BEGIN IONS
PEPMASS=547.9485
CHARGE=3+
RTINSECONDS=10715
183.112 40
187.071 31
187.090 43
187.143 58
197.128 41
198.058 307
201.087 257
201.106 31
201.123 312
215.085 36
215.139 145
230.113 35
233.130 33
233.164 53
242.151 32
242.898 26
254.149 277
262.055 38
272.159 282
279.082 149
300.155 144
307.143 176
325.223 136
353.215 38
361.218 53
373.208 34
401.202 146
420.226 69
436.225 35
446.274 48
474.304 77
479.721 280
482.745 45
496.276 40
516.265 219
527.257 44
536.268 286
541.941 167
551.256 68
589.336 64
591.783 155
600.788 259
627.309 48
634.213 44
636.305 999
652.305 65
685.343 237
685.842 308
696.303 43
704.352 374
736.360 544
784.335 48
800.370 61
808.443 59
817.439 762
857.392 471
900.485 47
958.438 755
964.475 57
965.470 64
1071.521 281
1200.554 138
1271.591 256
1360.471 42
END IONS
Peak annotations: y2 307.143 | y3 420.226 | y5 685.343 | y6 800.370 | y7 857.392 | y8 958.438 | y8++ 479.721 | y9 1071.521 | y9++ 536.268 | y10 1200.554 | y10++ 600.788 | y11 1271.591 | y11++ 636.305 | y12++ 685.842 | y13++ 736.360 | b3 272.159 | y9-H2O++ 527.257 | y10-H2O++ 591.783 | b3-H2O 254.149 | b4-H2O 353.215 | prec-H2O+++ 541.941 | int(TV-H2O) 183.112 | int(IT-CO) 187.143 | int(IT-H2O) 197.128 | int(AE) 201.087 | int(TV) 201.123 | int(IT) 215.139 | int(QL) 242.151 | int(VAE) 300.155 | int(TVAE) 401.202
Potential peptides:
1) GITVAELTGDHQLC[Carbamidomethyl]K (0.99)
Mods: carbamidomethylation on C14 | Molecular formula: C69H116N20O24S | Monoisotopic mass: 1640.8192 Da | Intensity explained: 69% | Cleavages seen: 11 of 14 | Source protein: U5 small nuclear ribonucleoprotein 200 kDa helicase (SNRNP200, O75643) | Organism: Homo sapiens | Neutral mass: 1640.824 Da | Stretches of unproven order: G1-I2, H11-Q12, C14-K15

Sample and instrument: Source organism: Homo sapiens. Sample details: material: cell lysate tryptic digest; method: 1D RP UHPLC-MS/MS, 600 min gradient. Frag. method: HCD.